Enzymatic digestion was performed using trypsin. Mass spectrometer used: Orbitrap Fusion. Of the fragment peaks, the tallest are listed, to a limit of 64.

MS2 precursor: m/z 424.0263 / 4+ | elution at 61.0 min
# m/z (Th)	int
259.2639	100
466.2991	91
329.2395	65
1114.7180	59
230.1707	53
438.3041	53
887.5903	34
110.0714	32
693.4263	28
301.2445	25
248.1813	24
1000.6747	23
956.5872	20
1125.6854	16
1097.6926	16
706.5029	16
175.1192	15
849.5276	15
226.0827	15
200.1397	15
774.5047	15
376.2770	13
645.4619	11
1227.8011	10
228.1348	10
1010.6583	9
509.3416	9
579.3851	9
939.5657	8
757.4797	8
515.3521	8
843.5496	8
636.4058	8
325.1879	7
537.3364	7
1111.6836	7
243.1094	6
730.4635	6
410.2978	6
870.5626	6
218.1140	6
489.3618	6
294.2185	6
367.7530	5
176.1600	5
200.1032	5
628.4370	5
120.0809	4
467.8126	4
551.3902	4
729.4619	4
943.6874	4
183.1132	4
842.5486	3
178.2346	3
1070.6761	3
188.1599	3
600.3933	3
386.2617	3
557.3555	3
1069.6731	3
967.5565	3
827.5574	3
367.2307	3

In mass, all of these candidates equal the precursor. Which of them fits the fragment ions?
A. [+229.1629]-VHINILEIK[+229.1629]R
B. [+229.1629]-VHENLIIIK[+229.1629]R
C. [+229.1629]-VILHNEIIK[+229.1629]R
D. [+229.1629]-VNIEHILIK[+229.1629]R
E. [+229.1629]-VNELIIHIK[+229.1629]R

Pick A, [+229.1629]-VHINILEIK[+229.1629]R. How many b and y ions match? 11 for A, 5 for B, 4 for C, 3 for D and 3 for E.

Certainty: 0.99
Fragment matches:
imm H	110.0714
y1	175.1192
int IN-CO	200.1397
int IN	228.1348
whole tag	230.1707
a1	301.2445
b1	329.2395
a2	438.3041
b2	466.2991
y2-NH3	515.3521
a3	551.3902
b3	579.3851
int EIK[+229.1629]	600.3933
y3-NH3	628.4370
y3	645.4619
b4	693.4263
y4-NH3	757.4797
y4	774.5047
y5-NH3	870.5626
y5	887.5903
y6	1000.6747
y7-NH3	1097.6926
y7	1114.7180
y8	1227.8011